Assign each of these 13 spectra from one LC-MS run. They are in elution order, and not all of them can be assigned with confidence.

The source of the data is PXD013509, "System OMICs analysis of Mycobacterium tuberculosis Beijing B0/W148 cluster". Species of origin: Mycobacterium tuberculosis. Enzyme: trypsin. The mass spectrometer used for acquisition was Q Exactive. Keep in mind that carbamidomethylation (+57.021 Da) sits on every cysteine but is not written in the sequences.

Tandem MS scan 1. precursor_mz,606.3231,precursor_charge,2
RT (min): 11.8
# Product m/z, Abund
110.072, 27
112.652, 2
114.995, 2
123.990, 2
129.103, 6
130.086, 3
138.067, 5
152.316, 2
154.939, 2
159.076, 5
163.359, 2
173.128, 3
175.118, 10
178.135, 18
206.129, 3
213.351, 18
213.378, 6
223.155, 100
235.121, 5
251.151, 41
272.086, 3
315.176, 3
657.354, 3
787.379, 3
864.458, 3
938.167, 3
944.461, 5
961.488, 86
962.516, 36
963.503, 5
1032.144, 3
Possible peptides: {"HIPGAAGQPHAR": "highly likely"}
Error: -0.2 ppm
Bonds covered: 3 of 11
Order taken from the database: H1-I2, G4-A11
Explained peaks: 175.12: y1, 864.46: y9, 961.49: y10, 251.15: b2, 944.46: y10-NH3, 223.16: a2, 235.12: int. PH, 110.07: imm. H

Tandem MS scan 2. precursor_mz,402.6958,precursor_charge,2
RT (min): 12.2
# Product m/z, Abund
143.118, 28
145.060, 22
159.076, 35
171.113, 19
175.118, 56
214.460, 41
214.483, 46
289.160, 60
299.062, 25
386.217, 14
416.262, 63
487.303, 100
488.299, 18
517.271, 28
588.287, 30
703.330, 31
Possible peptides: {"TGELDNR": "almost certain"}
Error: -0.4 ppm
Bonds covered: 5 of 6
Order taken from the database: L4-D5
Explained peaks: 175.12: y1, 289.16: y2, 517.27: y4, 703.33: y6, 159.08: b2

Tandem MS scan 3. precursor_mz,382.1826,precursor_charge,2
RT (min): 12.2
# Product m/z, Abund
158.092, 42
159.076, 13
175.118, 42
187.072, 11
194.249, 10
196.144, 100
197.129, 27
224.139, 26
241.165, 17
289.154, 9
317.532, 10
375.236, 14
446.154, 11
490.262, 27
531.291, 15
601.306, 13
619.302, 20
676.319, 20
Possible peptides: {"SGEDSIR": "almost certain"}
Error: -0.2 ppm
Bonds covered: 5 of 6
Order taken from the database: S5-I6
Explained peaks: 175.12: y1, 375.24: y3, 490.26: y4, 619.30: y5, 676.32: y6, 158.09: y1-NH3, 601.31: y5-H2O, 159.08: int. GE-CO, 187.07: int. GE

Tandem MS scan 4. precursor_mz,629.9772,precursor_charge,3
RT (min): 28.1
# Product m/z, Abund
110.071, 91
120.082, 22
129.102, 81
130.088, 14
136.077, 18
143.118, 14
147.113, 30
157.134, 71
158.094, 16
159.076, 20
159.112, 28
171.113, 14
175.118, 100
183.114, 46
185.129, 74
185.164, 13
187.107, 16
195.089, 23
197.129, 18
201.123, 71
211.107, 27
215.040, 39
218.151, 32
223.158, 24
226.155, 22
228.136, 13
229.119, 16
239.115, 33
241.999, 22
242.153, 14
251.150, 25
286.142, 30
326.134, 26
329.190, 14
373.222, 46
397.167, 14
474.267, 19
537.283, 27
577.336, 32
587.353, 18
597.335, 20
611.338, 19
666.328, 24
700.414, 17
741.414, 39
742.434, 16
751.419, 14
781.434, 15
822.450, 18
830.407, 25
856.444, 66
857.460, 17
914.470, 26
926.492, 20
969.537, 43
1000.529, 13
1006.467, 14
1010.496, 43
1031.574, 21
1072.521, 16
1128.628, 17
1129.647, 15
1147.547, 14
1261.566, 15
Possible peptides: {"EVDAVINHGSTVEQAYR": "highly likely"}
Error: -1.3 ppm
Bonds covered: 6 of 16
Order taken from the database: E1-V2, D3-N7, G9-V12, Q14-Y16
Explained peaks: 175.12: y1, 537.28: y4, 666.33: y5, 1010.50: y9, 1147.55: y10, 830.41: y15^2, 229.12: b2, 158.09: y1-NH3, 211.11: b2-H2O, 326.13: b3-H2O, 397.17: b4-H2O, 201.12: a2, 286.14: int. VDA, 110.07: imm. H, 136.08: imm. Y

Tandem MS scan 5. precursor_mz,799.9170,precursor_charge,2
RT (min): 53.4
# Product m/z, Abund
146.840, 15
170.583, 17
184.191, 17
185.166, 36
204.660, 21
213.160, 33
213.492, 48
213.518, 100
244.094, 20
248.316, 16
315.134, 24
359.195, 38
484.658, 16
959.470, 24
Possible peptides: {"LVDQALVDLDGTPDK": "about even"}
Explained peaks: 359.20: y3, 959.47: y9, 213.16: b2, 185.17: a2

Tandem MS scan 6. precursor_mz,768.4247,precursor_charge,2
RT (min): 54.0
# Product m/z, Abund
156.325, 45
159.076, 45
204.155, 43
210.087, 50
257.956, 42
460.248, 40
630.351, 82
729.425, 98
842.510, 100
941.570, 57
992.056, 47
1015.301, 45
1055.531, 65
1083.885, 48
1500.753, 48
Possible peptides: {"ASSTTFVIVGGGLAGAK": "highly likely"}
Error: -0.4 ppm
Bonds covered: 5 of 16
Order taken from the database: A1-S2, S3-F6, G10-K17
Explained peaks: 630.35: y8, 729.43: y9, 842.51: y10, 941.57: y11, 159.08: b2

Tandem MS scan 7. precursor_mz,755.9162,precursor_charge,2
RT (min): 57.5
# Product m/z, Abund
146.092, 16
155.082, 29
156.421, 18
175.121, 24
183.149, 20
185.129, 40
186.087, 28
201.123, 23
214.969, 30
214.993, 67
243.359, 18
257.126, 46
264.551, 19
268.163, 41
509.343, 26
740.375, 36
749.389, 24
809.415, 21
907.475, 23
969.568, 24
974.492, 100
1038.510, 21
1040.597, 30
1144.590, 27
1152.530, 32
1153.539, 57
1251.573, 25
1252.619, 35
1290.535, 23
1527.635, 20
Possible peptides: {"GPLVGIPGAPSSFSPK": "highly likely"}
Error: -0.8 ppm
Bonds covered: 5 of 15
Order taken from the database: G1-P2, G5-I6, P7-A9, P10-K16
Explained peaks: 749.39: y7, 974.49: y10, 1144.59: y12, 155.08: b2, 268.16: b3

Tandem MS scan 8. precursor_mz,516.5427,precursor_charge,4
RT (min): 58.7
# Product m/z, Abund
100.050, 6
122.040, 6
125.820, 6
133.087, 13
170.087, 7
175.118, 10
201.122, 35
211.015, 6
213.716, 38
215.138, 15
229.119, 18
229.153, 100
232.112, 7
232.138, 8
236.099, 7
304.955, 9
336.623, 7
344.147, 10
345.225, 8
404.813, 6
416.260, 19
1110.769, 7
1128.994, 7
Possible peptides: {"VELDDLLHKTPTALTALGR": "highly likely"}
Error: -0.3 ppm
Bonds covered: 5 of 18
Order taken from the database: V1-E2, L3-T15
Explained peaks: 175.12: y1, 232.14: y2, 345.23: y3, 416.26: y4, 229.12: b2, 201.12: a2, 344.15: int. LDD

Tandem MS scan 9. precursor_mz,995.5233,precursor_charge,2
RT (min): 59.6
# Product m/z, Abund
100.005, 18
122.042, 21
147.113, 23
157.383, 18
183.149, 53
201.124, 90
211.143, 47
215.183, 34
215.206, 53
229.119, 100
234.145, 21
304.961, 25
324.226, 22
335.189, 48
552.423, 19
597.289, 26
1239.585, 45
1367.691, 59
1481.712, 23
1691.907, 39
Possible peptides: {"DLAPLLQFNRPQFDTSK": "highly likely"}
Error: +0.0 ppm
Bonds covered: 6 of 16
Order taken from the database: D1-L2, A3-L6, Q7-Q12, F13-D14
Explained peaks: 147.11: y1, 234.15: y2, 335.19: y3, 597.29: y5, 1367.69: y11, 229.12: b2, 201.12: a2, 183.15: int. PL-CO, 211.14: int. PL, 324.23: int. PLL

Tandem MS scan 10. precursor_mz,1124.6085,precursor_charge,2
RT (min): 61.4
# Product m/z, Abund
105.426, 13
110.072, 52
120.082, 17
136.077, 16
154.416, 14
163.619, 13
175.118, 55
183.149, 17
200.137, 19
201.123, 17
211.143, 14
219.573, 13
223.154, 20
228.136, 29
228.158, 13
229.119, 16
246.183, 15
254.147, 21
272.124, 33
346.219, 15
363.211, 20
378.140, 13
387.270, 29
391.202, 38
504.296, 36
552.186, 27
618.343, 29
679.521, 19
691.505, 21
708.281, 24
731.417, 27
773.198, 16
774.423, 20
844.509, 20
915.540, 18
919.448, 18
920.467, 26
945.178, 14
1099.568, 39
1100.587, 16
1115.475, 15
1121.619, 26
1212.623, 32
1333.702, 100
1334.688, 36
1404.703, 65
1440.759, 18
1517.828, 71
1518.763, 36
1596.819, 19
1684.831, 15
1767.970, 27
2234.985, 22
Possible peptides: {"NLPGVHILAPDQLNTYDVLR": "highly likely"}
Error: +0.6 ppm
Bonds covered: 8 of 19
Order taken from the database: N1-L2, P3-V5, P10-D17, V18-L19
Explained peaks: 175.12: y1, 387.27: y3, 1404.70: y12, 1767.97: y15, 228.14: b2, 618.34: b6, 731.42: b7, 844.51: b8, 915.54: b9, 200.14: a2, 504.30: int. PGVHI, 110.07: imm. H, 136.08: imm. Y

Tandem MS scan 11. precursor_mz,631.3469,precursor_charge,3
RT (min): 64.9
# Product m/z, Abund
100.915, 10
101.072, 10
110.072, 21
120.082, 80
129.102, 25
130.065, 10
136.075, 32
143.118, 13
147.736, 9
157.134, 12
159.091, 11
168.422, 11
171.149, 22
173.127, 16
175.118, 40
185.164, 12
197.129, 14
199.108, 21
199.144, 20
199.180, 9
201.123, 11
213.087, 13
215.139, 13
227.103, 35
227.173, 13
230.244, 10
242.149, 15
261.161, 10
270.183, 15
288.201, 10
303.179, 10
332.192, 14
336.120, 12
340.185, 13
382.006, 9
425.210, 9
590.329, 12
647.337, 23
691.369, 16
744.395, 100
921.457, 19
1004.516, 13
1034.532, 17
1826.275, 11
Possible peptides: {"VVAVALGYDFLPGTTVNR": "highly likely"}
Error: -0.8 ppm
Bonds covered: 6 of 17
Order taken from the database: V4-L11, T14-N17
Explained peaks: 175.12: y1, 590.33: y5, 647.34: y6, 744.40: y7, 199.14: b2, 270.18: b3, 171.15: a2, 173.13: int. TV-CO, 201.12: int. TV, 242.15: int. AVA, 261.16: int. FL, 336.12: int. GYD, 120.08: imm. F, 136.08: imm. Y

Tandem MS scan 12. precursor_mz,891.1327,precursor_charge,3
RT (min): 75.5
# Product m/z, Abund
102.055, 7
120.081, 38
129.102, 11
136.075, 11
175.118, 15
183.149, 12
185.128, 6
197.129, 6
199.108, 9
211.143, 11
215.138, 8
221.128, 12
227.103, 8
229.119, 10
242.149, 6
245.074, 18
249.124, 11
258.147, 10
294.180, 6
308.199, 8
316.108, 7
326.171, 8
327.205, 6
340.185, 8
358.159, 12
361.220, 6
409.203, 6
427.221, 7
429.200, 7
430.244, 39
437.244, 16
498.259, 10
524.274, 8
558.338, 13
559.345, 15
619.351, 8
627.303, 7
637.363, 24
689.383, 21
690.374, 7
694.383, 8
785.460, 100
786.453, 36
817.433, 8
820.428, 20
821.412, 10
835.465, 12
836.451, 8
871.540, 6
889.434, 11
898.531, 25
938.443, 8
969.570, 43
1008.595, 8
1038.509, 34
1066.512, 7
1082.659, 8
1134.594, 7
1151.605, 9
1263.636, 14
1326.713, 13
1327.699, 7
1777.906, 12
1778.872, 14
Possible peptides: {"SGLPPLESIPTLADEIFAMMKPSAR": "highly likely"}
Error: +0.1 ppm
Bonds covered: 10 of 24
Order taken from the database: S1-L3, P4-E7, S8-I9, P10-E15, F17-A18, P22-A24
Explained peaks: 175.12: y1, 430.24: y4, 558.34: y5, 689.38: y6, 820.43: y7, 1038.51: y9, 1151.61: y10, 1777.91: y16, 258.15: b3, 694.38: b7, 1134.59: y10-NH3, 1263.64: y11-NH3, 308.20: int. LPP, 427.22: int. PLES, 429.20: int. LADE, 437.24: int. PPLE, 498.26: int. PTLAD, 524.27: int. PPLES, 627.30: int. PTLADE, 637.36: int. PPLESI, 102.06: imm. E, 120.08: imm. F

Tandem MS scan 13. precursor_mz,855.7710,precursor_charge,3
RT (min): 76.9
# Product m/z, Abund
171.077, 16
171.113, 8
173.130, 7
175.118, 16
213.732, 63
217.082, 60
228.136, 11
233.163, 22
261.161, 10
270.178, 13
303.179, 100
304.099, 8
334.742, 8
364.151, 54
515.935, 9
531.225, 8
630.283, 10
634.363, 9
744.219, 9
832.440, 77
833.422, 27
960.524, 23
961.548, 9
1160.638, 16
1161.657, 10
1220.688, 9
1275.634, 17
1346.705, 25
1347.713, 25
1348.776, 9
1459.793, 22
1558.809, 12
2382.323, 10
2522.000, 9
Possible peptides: {"TDFLNDMGLVIADSIKPFAVDQR": "highly likely"}
Error: -1.3 ppm
Bonds covered: 9 of 22
Order taken from the database: T1-D2, L4-V10, A12-D13, S14-I15, P17-D21
Explained peaks: 175.12: y1, 303.18: y2, 832.44: y7, 960.52: y8, 1160.64: y10, 1346.71: y12, 1459.79: y13, 217.08: b2, 364.15: b3, 171.11: int. GL, 228.14: int. LN, 233.16: int. FL-CO, 261.16: int. FL, 304.10: int. DMG, 1347.71: y12 M+1